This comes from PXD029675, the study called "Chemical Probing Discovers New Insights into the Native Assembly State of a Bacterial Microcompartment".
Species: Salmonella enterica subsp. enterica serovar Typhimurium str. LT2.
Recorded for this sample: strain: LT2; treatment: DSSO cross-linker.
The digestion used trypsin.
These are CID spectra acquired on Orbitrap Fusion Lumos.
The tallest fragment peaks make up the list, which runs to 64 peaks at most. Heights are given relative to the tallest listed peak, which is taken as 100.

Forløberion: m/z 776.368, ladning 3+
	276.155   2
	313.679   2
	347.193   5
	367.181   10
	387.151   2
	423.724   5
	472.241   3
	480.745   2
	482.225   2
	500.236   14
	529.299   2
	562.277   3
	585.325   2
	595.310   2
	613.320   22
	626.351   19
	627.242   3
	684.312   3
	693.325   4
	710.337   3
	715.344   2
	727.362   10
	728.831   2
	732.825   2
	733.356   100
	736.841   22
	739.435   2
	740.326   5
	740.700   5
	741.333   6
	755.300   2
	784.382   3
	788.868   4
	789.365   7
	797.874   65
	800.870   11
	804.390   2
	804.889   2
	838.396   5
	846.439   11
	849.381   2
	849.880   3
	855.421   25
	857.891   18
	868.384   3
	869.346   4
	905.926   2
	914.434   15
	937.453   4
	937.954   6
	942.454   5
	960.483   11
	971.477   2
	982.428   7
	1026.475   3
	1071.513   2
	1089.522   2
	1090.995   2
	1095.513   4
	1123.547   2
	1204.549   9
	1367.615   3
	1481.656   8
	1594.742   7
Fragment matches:
276.155: y2 +EK
347.193: y3 +A
733.356: y6 +P(+15.99)C(+57.02)I
367.181: y6++
846.439: y7 +L
423.724: y7++
960.483: y8 +N
480.745: y8++
1123.547: y9 +Y
562.277: y9++
693.325: y11++ +FD
736.841: y12++ +S
800.870: y14++ +GA
857.891: y15++ +N
914.434: y16++ +I
387.151: b4
500.236: b5 +I
613.320: b6 +I
727.362: b7 +N
784.382: b8 +G
855.421: b9 +A
942.454: b10 +S
1089.522: b11 +F
1204.549: b12 +D
1367.615: b13 +Y
1481.656: b14 +N
1594.742: b15 +L
715.344: y6-H2O
849.381: y15-NH3++
905.926: y16-NH3++
482.225: b5-H2O
595.310: b6-H2O
710.337: b7-NH3
838.396: b9-NH3
1071.513: b11-H2O
472.241: a5
585.325: a6
849.880: y15-NH3++ iso1
Candidate sequences:
1) AAEDIINGASFDYNLP(+15.99)C(+57.02)IAEK | likely
Neutral mass: 2326.082 Da